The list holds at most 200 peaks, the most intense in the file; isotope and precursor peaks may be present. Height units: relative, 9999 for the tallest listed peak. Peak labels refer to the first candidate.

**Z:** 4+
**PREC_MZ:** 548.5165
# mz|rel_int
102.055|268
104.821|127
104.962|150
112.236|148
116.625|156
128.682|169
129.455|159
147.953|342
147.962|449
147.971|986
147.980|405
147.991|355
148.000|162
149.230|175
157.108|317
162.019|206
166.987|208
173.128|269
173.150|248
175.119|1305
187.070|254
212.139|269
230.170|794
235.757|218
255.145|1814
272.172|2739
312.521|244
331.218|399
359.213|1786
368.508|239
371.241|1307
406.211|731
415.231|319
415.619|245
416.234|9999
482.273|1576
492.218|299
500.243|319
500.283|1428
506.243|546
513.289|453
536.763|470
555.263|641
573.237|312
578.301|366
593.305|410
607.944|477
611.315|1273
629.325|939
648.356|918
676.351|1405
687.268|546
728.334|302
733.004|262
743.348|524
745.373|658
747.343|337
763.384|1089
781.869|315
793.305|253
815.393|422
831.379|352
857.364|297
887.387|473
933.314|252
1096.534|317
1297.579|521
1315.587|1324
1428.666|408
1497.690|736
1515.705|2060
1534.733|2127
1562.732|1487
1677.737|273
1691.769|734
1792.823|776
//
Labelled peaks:
m/z 175.12: y1 +R
m/z 272.17: y2 +P
m/z 371.24: y3 +V
m/z 500.28: y4 +E
m/z 629.33: y5 +E
m/z 1315.59: y11
m/z 1428.67: y12 +I
m/z 1515.71: y13 +S
m/z 359.21: b1 +[+229.1629]-E
m/z 416.23: b2 +G
m/z 513.29: b3 +P
m/z 676.35: b4 +Y
m/z 763.38: b5 +S
m/z 1562.73: b12
m/z 1691.77: b13 +E
m/z 157.11: y1-H2O
m/z 255.15: y2-NH3
m/z 482.27: y4-H2O
m/z 611.32: y5-H2O
m/z 1297.58: y11-H2O
m/z 1497.69: y13-H2O
m/z 831.38: y14-NH3^2
m/z 745.37: b5-H2O
m/z 331.22: a1
m/z 648.36: a4
m/z 1534.73: a12
m/z 102.06: imm(E)
m/z 230.17: intact tag
Top candidate: [+229.1629]-EGPYSISVLYGEEEVPR and a calcium ion in place of two protons (+37.947 Da), position not fixed by the fragments
Conf.: 0.90
Lower-ranked matches: none close
Observed mass: 2190.037 Da

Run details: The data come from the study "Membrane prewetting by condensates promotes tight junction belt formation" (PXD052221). The sample is from Canis lupus familiaris. The sample: strain: MDCK-II. The digest was prepared with trypsin. The spectra were recorded on Orbitrap Fusion Lumos.